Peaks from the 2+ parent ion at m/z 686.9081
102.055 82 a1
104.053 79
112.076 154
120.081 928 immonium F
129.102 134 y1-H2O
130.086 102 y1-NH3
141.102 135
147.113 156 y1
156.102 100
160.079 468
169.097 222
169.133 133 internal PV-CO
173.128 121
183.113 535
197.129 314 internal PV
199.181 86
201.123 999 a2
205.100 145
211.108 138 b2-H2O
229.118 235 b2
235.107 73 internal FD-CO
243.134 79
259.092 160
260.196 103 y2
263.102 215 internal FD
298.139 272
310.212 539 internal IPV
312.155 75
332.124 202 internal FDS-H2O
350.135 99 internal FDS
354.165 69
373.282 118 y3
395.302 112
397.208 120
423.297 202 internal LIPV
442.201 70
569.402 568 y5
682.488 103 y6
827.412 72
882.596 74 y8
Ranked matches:
1. EVFDSLIPVLIK 0.99
Modifications: none
Theoretical neutral mass: 1371.8014 Da
Precursor error: +0.2 ppm
Bond coverage: 7 of 11
Source protein: Glutamate dehydrogenase (BG04_4022, A0A0B6AX51)
Protein's organism: Priestia megaterium
Observed mass: 1371.802 Da
Order taken from the database: E1-V2, F3-D4, S5-L6, P8-V9

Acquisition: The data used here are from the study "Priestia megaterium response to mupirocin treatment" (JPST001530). Source organism: Priestia megaterium NBRC 15308 = ATCC 14581. Sample conditions: strain: NBRC 15308 (ATCC 14581). Digestion enzyme: trypsin. Measurements were performed with Q Exactive as the instrument.